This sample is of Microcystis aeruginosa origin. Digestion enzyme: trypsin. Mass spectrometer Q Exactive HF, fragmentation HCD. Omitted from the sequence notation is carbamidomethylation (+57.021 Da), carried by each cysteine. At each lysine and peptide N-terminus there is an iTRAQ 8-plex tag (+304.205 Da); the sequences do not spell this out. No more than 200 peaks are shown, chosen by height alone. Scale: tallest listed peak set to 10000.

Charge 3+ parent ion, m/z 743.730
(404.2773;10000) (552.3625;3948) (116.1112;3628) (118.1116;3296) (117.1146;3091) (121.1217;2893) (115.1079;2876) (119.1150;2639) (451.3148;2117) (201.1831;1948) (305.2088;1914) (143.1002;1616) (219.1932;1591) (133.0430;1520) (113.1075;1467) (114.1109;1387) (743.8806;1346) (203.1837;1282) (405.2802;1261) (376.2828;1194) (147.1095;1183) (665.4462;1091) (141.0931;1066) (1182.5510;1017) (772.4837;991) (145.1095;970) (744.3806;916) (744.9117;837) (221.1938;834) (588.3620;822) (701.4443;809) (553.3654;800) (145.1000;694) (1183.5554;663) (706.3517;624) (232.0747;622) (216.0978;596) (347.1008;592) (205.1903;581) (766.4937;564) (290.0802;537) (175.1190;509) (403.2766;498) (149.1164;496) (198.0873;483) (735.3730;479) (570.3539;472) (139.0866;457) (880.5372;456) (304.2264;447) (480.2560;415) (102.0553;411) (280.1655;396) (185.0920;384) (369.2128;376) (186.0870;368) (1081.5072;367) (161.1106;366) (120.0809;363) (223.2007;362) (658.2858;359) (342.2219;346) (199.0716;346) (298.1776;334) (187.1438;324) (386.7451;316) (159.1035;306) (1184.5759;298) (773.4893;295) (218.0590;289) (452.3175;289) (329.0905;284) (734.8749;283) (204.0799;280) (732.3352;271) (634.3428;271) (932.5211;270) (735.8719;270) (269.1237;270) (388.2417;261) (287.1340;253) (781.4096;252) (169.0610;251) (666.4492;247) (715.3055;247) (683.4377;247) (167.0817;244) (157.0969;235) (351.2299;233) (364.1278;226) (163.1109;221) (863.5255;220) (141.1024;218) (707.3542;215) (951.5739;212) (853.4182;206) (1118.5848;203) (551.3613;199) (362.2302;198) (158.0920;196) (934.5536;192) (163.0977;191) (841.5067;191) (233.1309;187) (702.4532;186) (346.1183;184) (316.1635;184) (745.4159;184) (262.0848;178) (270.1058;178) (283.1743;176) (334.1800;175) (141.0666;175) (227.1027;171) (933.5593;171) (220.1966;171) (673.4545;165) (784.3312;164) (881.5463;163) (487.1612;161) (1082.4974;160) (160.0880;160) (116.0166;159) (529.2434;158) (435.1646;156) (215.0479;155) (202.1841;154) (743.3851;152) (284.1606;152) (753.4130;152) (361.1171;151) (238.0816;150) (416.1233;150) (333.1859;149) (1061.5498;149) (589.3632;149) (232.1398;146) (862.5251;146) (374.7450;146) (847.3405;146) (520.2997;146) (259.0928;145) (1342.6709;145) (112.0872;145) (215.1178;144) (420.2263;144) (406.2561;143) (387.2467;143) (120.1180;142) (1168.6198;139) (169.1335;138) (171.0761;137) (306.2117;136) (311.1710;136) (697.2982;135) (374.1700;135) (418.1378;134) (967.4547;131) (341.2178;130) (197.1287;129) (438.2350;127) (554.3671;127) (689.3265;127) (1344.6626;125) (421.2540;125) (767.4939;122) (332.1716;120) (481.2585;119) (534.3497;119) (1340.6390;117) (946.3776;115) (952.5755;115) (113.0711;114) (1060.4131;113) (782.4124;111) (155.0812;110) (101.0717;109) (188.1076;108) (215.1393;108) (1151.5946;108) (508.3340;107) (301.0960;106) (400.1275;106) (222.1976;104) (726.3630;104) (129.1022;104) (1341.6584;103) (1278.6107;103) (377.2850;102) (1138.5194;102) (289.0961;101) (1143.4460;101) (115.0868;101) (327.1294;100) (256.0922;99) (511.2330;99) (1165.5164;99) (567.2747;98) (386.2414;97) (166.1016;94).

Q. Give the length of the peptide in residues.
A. 15 residues.

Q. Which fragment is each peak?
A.
451.3148 → y1 +K
552.3625 → y2 +T
665.4462 → y3 +I
766.4937 → y4 +T
880.5372 → y5 +N
951.5739 → y6 +A
1168.6198 → y8 +GC
404.2773 → b1 +V
588.3620 → b3 +PS
701.4443 → b4 +I
772.4837 → b5 +A
932.5211 → b6 +C
1061.5498 → b7 +E
1118.5848 → b8 +G
1278.6107 → b9 +C
534.3497 → y2-H2O
374.7450 → y4-H2O^2
862.5251 → y5-H2O
933.5593 → y6-H2O
934.5536 → y6-NH3
1151.5946 → y8-NH3
570.3539 → b3-H2O
683.4377 → b4-H2O
376.2828 → a1
673.4545 → a4
269.1237 → ANT-H2O internal
287.1340 → ANT internal
289.0961 → GCA internal
329.0905 → CEG-H2O internal
346.1183 → CAN internal
347.1008 → CEG internal
361.1171 → ACE internal
369.2128 → PSIA internal
418.1378 → ACEG internal
529.2434 → PSIAC internal
658.2858 → PSIACE internal
102.0553 → Imm-E
133.0430 → Imm-C(cam)
305.2088 → cleaved tag
113.1075 → reporter ion
114.1109 → reporter ion
115.1079 → reporter ion
116.1112 → reporter ion
117.1146 → reporter ion
118.1116 → reporter ion
119.1150 → reporter ion
120.1180 → reporter ion
121.1217 → reporter ion
306.2117 → cleaved tag iso1
377.2850 → a1 iso1
405.2802 → b1 iso1
452.3175 → y1 iso1
553.3654 → y2 iso1
554.3671 → y2 iso2
589.3632 → b3 iso1
666.4492 → y3 iso1
702.4532 → b4 iso1
767.4939 → y4 iso1
773.4893 → b5 iso1
881.5463 → y5 iso1
952.5755 → y6 iso1

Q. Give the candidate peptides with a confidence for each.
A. {"VPSIACEGCANTITK": 0.99}

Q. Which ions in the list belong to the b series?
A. b1, b3, b4, b5, b6, b7, b8 and b9.

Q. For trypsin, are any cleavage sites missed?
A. No missed cleavages.

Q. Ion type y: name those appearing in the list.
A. y1, y2, y3, y4, y5, y6 and y8.

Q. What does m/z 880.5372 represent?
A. It is y5 at m/z 880.5372: the last 5 residues (NTITK), charge 1+.